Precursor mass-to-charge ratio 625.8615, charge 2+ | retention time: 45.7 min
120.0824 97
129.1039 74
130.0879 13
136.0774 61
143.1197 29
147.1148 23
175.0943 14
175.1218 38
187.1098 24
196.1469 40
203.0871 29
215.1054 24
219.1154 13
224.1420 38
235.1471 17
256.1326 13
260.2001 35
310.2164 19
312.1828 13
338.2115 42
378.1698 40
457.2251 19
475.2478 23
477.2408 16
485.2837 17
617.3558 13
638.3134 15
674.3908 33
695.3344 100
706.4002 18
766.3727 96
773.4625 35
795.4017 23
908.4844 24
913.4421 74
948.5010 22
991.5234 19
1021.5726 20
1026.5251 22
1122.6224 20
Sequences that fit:
1. KTILSTMTDIK: high, 90%
Mods: none | Elemental formula: C54H99N13O18S | Calculated monoisotopic mass: 1249.6952 Da | Mass error: +10.6 ppm | Intensity explained: 19% | Bonds covered: 6 of 10 | Protein's organism: Leuconostoc gelidum | Observed mass: 1249.708 Da
Ions assigned: 147.1148: y1, 260.2001: y2, 795.4017: y7, 908.4844: y8, 1021.5726: y9, 1122.6224: y10, 991.5234: b9, 129.1039: y1-H2O, 130.0879: y1-NH3
Likely also present: DVYVVGVTNVGK, 2+, precursor 625.35. Ions: 215.1054: b2, 378.1698: b3, 477.2408: b4, 674.3908: y7, 773.4625: y8

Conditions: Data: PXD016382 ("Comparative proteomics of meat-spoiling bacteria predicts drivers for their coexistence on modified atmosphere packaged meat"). The sample: material: bacterial cells; medium: meat simulation medium; time: exponential growth phase. The digest was prepared with trypsin. The spectra come from Q Exactive HF-X, and fragmentation was by HCD.